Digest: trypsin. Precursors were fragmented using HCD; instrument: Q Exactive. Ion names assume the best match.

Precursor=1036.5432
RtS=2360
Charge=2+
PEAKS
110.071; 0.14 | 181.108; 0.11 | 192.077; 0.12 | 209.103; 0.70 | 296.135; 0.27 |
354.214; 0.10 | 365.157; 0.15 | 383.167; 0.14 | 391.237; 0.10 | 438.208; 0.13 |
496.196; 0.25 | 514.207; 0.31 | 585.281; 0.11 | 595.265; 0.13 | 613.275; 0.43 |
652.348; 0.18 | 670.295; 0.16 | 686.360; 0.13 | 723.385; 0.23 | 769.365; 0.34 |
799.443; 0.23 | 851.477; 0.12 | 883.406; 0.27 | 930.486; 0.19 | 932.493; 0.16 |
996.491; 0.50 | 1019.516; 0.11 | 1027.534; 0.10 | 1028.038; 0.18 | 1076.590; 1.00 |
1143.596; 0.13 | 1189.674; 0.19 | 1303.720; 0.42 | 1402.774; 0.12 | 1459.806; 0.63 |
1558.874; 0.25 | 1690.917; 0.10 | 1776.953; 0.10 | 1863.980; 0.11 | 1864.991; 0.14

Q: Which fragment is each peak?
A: 391.24: y3+, 652.35: y6+, 723.39: y7+, 851.48: y8+, 1076.59: y10+, 1189.67: y11+, 1303.72: y12+, 1402.77: y13+, 1459.81: y14+, 1558.87: y15+, 1776.95: y17+, 1863.98: y18+, 932.49: y18++, 209.10: b2+, 296.14: b3+, 383.17: b4+, 514.21: b5+, 613.28: b6+, 670.30: b7+, 769.37: b8+, 883.41: b9+, 996.49: b10+, 365.16: b4-H2O+, 496.20: b5-H2O+, 595.27: b6-H2O+, 181.11: a2+, 585.28: a6+, 1027.53: parent-H2O++, 354.21: PQK internal, 110.07: immonium H, 1028.04: parent-H2O++ isotope, 1864.99: y18+ isotope

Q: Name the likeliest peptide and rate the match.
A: AHSSMVGVNLPQKAGGFLMK (near certain)

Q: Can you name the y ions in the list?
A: y3, y6, y7, y8, y10, y11, y12, y13, y14, y15, y17 and y18.

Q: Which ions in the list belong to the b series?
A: b2, b3, b4, b5, b6, b7, b8, b9 and b10.